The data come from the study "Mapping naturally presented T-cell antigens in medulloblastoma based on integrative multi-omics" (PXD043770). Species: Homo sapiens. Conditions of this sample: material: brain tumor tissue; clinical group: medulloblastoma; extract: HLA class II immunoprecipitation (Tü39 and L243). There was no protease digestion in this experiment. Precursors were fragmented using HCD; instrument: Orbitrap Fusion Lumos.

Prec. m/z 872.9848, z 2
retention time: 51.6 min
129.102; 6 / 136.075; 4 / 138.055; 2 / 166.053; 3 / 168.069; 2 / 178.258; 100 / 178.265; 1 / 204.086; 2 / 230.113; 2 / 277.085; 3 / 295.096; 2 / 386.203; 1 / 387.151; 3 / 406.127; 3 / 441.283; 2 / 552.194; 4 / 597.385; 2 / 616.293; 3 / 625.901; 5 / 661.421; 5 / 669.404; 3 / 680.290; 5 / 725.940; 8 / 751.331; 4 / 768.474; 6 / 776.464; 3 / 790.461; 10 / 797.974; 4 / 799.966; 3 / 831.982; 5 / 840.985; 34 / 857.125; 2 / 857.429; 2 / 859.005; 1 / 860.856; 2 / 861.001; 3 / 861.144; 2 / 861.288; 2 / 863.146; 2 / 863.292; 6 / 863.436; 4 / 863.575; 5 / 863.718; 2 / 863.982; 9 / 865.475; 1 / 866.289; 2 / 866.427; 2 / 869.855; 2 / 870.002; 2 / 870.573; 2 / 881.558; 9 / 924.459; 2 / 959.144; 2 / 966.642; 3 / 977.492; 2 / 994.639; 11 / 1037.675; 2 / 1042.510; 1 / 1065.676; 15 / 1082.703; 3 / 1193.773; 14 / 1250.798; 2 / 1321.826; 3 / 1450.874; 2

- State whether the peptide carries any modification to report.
  Yes. The peptide carries the following: acetylation on the N-terminus and oxidation on M16.

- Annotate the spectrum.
  166.053 is y1, 295.096 is y2, 552.194 is y5, 680.290 is y6, 751.331 is y7, 977.492 is y9, 669.404 is b6, 768.474 is b7, 881.558 is b8, 441.283 is b8 2+, 994.639 is b9, 1065.676 is b10, 1193.773 is b11, 597.385 is b11 2+, 1250.798 is b12, 625.901 is b12 2+, 1321.826 is b13, 661.421 is b13 2+, 1450.874 is b14, 725.940 is b14 2+, 790.461 is b15 2+, 277.085 is y2-H2O, 406.127 is y3-H2O, 616.293 is y6-CH4SO, 966.642 is a9, 1037.675 is a10, 840.985 is p-CH4SO 2+, 863.982 is p-H2O 2+, 386.203 is internal-KGAE, 387.151 is internal-GAEE

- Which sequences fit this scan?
  (+42.01)-ASKRALVILAKGAEEM(+15.99)
Probability: 0.98
Alternatives: none close

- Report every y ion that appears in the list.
  y1, y2, y5, y6, y7 and y9.

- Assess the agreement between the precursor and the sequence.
  Calc. m/z 872.9849, error -0.1 ppm.